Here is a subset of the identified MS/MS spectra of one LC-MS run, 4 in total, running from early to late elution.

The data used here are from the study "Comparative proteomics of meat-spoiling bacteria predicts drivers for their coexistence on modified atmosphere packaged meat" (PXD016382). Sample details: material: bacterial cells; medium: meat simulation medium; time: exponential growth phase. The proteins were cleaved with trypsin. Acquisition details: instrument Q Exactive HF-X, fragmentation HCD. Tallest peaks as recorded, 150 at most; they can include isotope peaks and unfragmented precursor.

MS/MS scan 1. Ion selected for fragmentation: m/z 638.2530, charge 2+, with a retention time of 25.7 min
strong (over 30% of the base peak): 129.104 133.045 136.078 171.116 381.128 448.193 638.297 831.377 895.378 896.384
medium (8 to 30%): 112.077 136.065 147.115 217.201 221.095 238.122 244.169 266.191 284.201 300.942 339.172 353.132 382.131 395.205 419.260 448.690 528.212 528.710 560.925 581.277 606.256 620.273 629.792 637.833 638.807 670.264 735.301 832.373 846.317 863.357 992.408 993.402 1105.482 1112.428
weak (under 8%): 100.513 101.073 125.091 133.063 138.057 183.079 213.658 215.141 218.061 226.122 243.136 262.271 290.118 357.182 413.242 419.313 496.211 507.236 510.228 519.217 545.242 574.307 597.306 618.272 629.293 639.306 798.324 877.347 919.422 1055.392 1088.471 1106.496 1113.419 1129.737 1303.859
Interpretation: YGC[Carbamidomethyl]PQC[Carbamidomethyl]DM[Oxidation]TK
Match confidence: very strong, 99%
Mods: carbamidomethylation on C3, carbamidomethylation on C6 and oxidation on M8
Error: +14.5 ppm
Cleavages seen: 8 of 9
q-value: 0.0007
Source protein: NrdH-redoxin (BTBSAS_210026, A0A1D2L9A2)
Residues: 10-19
Fragment matches: 147.115 is y1 +K, 395.205 is y3 +M[Oxidation]T, 510.228 is y4 +D, 670.264 is y5 +C[Carbamidomethyl], 798.324 is y6 +Q, 895.378 is y7 +P, 448.193 is y7^2+, 528.212 is y8^2+ +C[Carbamidomethyl], 1112.428 is y9 +G, 221.095 is b2 +YG, 381.128 is b3 +C[Carbamidomethyl], 129.104 is y1-18, 831.377 is y7-64, 496.211 is y8-64^2+, 353.132 is a3, 606.256 is prec-64^2+, 101.073 is Imm-Q, 133.045 is Imm-C(cam), 136.078 is Imm-Y, 382.131 is b3 iso1, 528.710 is y8^2+ iso1, 896.384 is y7 iso1

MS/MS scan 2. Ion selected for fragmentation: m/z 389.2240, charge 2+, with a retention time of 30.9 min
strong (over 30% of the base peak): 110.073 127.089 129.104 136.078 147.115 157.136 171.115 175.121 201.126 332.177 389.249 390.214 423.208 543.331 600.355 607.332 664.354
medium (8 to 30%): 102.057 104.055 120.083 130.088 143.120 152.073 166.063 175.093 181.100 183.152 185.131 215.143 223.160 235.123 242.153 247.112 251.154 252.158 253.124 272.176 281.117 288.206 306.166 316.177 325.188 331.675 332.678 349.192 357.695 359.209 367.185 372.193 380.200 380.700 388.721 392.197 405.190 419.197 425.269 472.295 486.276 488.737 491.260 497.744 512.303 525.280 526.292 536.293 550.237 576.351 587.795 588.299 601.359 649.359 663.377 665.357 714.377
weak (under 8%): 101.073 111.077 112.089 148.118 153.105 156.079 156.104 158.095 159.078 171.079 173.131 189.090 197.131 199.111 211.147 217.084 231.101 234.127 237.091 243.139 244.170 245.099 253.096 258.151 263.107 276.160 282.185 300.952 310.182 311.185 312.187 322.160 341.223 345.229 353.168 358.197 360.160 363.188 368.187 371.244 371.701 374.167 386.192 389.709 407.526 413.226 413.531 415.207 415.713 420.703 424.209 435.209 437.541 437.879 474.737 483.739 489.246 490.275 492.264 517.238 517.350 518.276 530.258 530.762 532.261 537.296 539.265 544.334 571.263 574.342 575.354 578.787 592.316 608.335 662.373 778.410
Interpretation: LGALTM[Oxidation]R
Match confidence: very strong, 99%
Mods: oxidation on M6
Error: +15.4 ppm
Cleavages seen: 6 of 6
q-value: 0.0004
Source protein: Phosphate acyltransferase (plsX, A0A1D2LY31)
Residues: 257-263
Fragment matches: 175.121 is y1 +R, 322.160 is y2 +M[Oxidation], 423.208 is y3 +T, 536.293 is y4 +L, 607.332 is y5 +A, 664.354 is y6 +G, 171.115 is b2 +LG, 242.153 is b3 +A, 158.095 is y1-17, 359.209 is y3-64, 472.295 is y4-64, 543.331 is y5-64, 600.355 is y6-64, 153.105 is b2-18, 143.120 is a2, 104.055 is Imm-M, 112.089 is Imm-R-17, 424.209 is y3 iso1, 537.296 is y4 iso1, 544.334 is y5-64 iso1, 601.359 is y6-64 iso1, 608.335 is y5 iso1, 665.357 is y6 iso1

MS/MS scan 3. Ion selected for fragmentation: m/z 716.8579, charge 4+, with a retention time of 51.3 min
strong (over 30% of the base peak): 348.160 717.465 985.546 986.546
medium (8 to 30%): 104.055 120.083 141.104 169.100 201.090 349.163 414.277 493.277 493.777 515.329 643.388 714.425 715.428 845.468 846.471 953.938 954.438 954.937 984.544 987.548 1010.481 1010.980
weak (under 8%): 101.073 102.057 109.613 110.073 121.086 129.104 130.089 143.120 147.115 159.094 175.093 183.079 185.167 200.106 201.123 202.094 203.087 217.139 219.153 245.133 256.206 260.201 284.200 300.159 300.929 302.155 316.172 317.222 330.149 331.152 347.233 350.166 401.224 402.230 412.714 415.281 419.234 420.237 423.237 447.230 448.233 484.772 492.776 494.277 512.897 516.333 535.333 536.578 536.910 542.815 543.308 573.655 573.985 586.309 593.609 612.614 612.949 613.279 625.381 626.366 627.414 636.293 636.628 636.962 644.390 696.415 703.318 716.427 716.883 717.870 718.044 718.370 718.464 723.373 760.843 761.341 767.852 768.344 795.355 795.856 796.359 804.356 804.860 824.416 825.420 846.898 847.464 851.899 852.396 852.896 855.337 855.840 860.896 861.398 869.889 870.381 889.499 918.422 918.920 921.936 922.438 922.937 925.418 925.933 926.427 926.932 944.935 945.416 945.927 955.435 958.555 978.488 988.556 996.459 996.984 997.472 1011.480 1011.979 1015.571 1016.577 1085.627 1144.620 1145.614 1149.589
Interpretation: APFGGGVHTPEM[Oxidation]HADSLEGLMAQTPGLK
Match confidence: very strong, 99%
Mods: oxidation on M12
Error: +13.7 ppm
Cleavages seen: 18 of 27
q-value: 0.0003
Source protein: Alpha-ketoacid dehydrogenase subunit beta (pdhB, A0A1D2LSI4)
Residues: 117-144
Fragment matches: 147.115 is y1 +K, 260.201 is y2 +L, 317.222 is y3 +G, 414.277 is y4 +P, 515.329 is y5 +T, 643.388 is y6 +Q, 714.425 is y7 +A, 845.468 is y8 +M, 423.237 is y8^2+, 958.555 is y9 +L, 1015.571 is y10 +G, 1144.620 is y11 +E, 169.100 is b2 +AP, 316.172 is b3 +F, 586.309 is b7, 723.373 is b8 +H, 824.416 is b9 +T, 412.714 is b9^2+, 760.843 is b15^2+, 804.356 is b16^2+ +S, 536.578 is b16^3+, 860.896 is b17^2+ +L, 925.418 is b18^2+ +E, 953.938 is b19^2+ +G, 636.293 is b19^3+, 1010.481 is b20^2+ +L, 129.104 is y1-18, 130.089 is y1-17, 625.381 is y6-18, 626.366 is y6-17, 696.415 is y7-18, 795.355 is b16-18^2+, 851.899 is b17-18^2+, 944.935 is b19-18^2+, 141.104 is a2, 175.093 is internal MA-28, 200.106 is internal AQ, 203.087 is internal MA, 217.139 is internal PF-28, 245.133 is internal PF, 300.159 is internal LEG, 302.155 is internal PFG, 101.073 is Imm-Q, 102.057 is Imm-E, 104.055 is Imm-M, 110.073 is Imm-H, 120.083 is Imm-F, 121.086 is Imm-F iso1, 415.281 is y4 iso1, 516.333 is y5 iso1, 536.910 is b16^3+ iso1, 636.628 is b19^3+ iso1, 636.962 is b19^3+ iso2, 644.390 is y6 iso1, 715.428 is y7 iso1, 716.427 is y7 iso2, 761.341 is b15^2+ iso1, 795.856 is b16-18^2+ iso1, 796.359 is b16-18^2+ iso2, 804.860 is b16^2+ iso1, 825.420 is b9 iso1, 846.471 is y8 iso1, 852.396 is b17-18^2+ iso1, 852.896 is b17-18^2+ iso2, 861.398 is b17^2+ iso1, 954.438 is b19^2+ iso1, 954.937 is b19^2+ iso2, 955.435 is b19^2+ iso3, 1010.980 is b20^2+ iso1, 1011.480 is b20^2+ iso2, 1011.979 is b20^2+ iso3, 1016.577 is y10 iso1, 1145.614 is y11 iso1

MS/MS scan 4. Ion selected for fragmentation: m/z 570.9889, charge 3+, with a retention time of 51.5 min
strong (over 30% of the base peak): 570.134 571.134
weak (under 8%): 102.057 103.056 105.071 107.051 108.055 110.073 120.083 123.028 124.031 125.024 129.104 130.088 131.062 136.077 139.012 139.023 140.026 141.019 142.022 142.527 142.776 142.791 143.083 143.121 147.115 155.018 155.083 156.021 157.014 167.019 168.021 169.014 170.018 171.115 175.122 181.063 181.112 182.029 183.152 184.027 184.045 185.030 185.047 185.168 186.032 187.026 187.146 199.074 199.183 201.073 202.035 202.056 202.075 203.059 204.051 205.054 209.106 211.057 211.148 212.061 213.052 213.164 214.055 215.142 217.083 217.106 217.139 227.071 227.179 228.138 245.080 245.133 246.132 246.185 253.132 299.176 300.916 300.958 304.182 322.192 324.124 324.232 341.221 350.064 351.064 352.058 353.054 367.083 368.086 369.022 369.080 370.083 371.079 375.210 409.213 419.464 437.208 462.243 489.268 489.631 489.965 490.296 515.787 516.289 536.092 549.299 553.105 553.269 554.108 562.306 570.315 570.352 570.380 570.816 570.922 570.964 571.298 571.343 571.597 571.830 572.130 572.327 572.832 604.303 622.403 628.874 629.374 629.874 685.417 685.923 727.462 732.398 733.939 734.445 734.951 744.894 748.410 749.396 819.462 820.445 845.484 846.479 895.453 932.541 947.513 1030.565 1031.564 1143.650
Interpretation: EDPIILNALKDENVK
Match confidence: strong, 90%
Mods: none
Error: +14.5 ppm
Cleavages seen: 11 of 14
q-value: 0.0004
Fragment matches: 147.115 is y1 +K, 246.185 is y2 +V, 489.268 is y4 +EN, 604.303 is y5 +D, 732.398 is y6 +K, 845.484 is y7 +L, 1030.565 is y9 +NA, 515.787 is y9^2+, 1143.650 is y10 +L, 628.874 is y11^2+ +I, 685.417 is y12^2+ +I, 733.939 is y13^2+ +P, 489.631 is y13^3+, 245.080 is b2 +ED, 129.104 is y1-18, 130.088 is y1-17, 227.071 is b2-18, 324.124 is b3-18, 437.208 is b4-18, 102.057 is a1, 217.083 is a2, 489.965 is y13^3+ iso1, 490.296 is y13^3+ iso2, 516.289 is y9^2+ iso1, 629.374 is y11^2+ iso1, 629.874 is y11^2+ iso2, 685.923 is y12^2+ iso1, 734.445 is y13^2+ iso1, 734.951 is y13^2+ iso2, 1031.564 is y9 iso1